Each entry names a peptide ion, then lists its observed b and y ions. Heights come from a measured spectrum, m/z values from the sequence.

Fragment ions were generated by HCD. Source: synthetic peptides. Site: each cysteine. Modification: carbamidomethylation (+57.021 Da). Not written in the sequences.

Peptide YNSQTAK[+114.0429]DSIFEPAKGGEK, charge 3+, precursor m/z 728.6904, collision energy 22
147.113	9 y1
278.114	48 b2
343.695	6 y7²⁺
365.146	11 b3
481.751	15 y9²⁺
493.204	6 b4
538.293	7 y10²⁺
581.809	7 y11²⁺
686.383	44 y7
760.391	16 y13²⁺
795.910	18 y14²⁺
815.426	11 y8
846.434	38 y15²⁺
910.463	18 y16²⁺
953.979	100 y17²⁺
962.494	47 y9
1011.000	13 y18²⁺
1222.570	12 b10

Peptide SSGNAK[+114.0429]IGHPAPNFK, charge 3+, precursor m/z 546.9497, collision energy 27
147.113	8 y1
175.071	30 b2
232.093	2 b3
294.181	3 y2
337.187	20 y6²⁺
346.136	6 b4
405.716	5 y7²⁺
408.224	2 y3
417.173	6 b5
434.227	12 y8²⁺
483.741	7 b9²⁺
490.769	23 y9²⁺
505.277	21 y4
532.268	2 b10²⁺
576.314	4 y5
611.838	45 y10²⁺
647.357	50 y11²⁺
659.311	4 b6
673.367	56 y6
704.378	28 y12²⁺
732.889	100 y13²⁺
746.868	3 b14²⁺
772.395	2 b7
776.405	12 y14²⁺
810.426	3 y7
829.416	1 b8
867.447	12 y8
966.475	4 b9
980.531	8 y9

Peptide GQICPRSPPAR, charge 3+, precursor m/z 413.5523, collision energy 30
175.119	8 y1
186.087	16 b2
220.634	1 y4²⁺
299.171	1 b3
342.201	2 y6²⁺
343.209	3 y3
390.727	28 y7²⁺
440.262	5 y4
470.743	46 y8²⁺
527.294	100 y5

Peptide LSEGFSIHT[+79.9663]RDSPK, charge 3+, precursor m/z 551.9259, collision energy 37
147.113	82 y1
201.123	50 b2
244.166	100 y2
331.198	68 y3
387.187	13 b4
446.225	12 y4
602.326	33 y5
662.806	15 y11²⁺